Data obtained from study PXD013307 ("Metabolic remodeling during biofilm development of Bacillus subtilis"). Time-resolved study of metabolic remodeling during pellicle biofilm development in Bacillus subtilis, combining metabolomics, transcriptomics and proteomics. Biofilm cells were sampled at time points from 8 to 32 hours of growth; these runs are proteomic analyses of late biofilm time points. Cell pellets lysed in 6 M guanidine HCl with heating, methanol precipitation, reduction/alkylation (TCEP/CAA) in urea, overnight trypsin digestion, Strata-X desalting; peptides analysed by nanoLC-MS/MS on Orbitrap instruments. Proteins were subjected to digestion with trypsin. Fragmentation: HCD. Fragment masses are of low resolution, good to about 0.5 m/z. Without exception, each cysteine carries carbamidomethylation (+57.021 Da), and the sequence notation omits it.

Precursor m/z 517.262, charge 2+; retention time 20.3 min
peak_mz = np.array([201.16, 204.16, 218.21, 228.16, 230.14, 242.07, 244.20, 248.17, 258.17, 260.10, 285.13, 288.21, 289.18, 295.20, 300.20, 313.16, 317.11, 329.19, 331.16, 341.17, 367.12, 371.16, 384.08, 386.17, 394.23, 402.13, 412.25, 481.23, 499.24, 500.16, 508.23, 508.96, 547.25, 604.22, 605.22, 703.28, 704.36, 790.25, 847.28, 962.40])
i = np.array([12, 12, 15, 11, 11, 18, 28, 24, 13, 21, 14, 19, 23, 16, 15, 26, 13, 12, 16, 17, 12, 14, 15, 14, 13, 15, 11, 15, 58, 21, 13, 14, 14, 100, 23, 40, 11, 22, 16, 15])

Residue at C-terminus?
It is lysine (K).

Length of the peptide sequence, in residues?
Number of residues: 10.

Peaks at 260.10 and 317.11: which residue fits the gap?
Gap: 57.01 | Match: glycine (G) | Residue mass: 57.02

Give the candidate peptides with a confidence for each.
1. NESSEGLGLK: very strong, 99%

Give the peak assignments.
242.07	y(2)-H2O
244.20	b(2) or y(5)^2
260.10	y(2)
313.16	b(3)-H2O
317.11	y(3)
331.16	b(3)
412.25	y(4)-H2O
508.23	precursor-H2O^2
547.25	b(5)
604.22	b(6)
605.22	b(6) 13C
703.28	y(7)
704.36	y(7) 13C
790.25	y(8)

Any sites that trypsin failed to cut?
None present.

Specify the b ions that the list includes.
b3, b5 and b6.

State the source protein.
Sensor histidine kinase YbdK (ybdK, O31433), residues 282 to 291.

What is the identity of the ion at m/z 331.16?
m/z 331.16 is labelled b(3), which refers to the first 3 residues (NES), charge 1+.